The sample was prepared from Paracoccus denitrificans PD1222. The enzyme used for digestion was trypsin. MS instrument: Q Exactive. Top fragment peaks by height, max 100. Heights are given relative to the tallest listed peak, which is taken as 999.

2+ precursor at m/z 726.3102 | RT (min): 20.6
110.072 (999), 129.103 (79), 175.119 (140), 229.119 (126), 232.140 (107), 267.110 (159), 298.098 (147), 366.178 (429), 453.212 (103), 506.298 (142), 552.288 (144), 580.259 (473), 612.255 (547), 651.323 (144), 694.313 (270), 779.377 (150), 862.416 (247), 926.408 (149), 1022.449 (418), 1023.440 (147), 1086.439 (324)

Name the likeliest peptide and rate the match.
VEHC(cam)M(ox)QSAFNGR (confidence 99%)

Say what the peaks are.
| m/z | ion |
|---|---|
| 110.072 | imm H |
| 175.119 | y1 |
| 229.119 | b2 |
| 232.140 | y2 |
| 267.110 | int. EH |
| 298.098 | int. HC(cam) |
| 366.178 | b3 |
| 580.259 | y10-CH4SO++ |
| 612.255 | y10++ |
| 651.323 | y6 |
| 694.313 | precursor-CH4SO++ |
| 779.377 | y7 |
| 862.416 | y8-CH4SO |
| 926.408 | y8 |
| 1022.449 | y9-CH4SO |
| 1086.439 | y9 |

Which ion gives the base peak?
m/z 110.072 is identified as imm H, representing the immonium ion of histidine.

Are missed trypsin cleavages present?
No.

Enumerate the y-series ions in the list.
y1, y2, y6, y7, y8, y9 and y10.

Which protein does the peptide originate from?
fructose-bisphosphate aldolase (Pden_1920, A1B3C0), residues 238 to 249.